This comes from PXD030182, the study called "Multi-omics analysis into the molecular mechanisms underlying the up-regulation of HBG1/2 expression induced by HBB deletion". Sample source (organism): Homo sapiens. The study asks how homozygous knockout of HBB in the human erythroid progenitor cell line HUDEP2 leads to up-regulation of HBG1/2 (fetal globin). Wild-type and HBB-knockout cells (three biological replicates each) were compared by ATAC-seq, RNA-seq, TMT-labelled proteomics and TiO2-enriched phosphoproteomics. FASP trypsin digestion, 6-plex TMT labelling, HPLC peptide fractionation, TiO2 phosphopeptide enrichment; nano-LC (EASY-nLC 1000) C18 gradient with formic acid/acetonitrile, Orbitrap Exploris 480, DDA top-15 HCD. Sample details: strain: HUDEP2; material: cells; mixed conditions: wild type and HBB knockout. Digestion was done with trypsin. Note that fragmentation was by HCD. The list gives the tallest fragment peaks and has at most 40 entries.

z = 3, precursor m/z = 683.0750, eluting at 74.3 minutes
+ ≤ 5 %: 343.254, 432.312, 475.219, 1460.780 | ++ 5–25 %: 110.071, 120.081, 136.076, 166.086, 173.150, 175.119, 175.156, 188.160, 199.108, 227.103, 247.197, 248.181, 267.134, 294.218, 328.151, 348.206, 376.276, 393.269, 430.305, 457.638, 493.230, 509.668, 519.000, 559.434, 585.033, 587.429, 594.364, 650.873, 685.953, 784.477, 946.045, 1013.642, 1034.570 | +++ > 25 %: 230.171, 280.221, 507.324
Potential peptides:
* [+229.1629]-K[+229.1629]PTLDK[+229.1629]PSPETF (0.99)
Elemental formula: C86[13C]12H158N17[15N]3O26 | Theoretical neutral mass: 2046.1970 Da | Precursor mass error: +3.0 ppm | Matched intensity: 56% | Cleavages seen: 7 of 11 | Species: Homo sapiens | Peptide ends: one end was not made by the enzyme | Order taken from the database: P2-T3, L4-D5, P7-S8, P9-E10
Fragment assignments: tag ion = 230.171; b(5)²⁺ = 507.324; b(1) = 587.429; imm. F = 120.081; b(1)²⁺ = 294.218; b(5) = 1013.642; y(1) = 166.086; y(2) = 267.134; int(PTLDK[+229.1629]) = 784.477; b(6)²⁺ = 685.953; a(1) = 559.434; y(7) = 1034.570; y(4) = 493.230; int(PET) = 328.151; b(3)²⁺ = 393.269; y(4)-H2O = 475.219; y(11) = 1460.780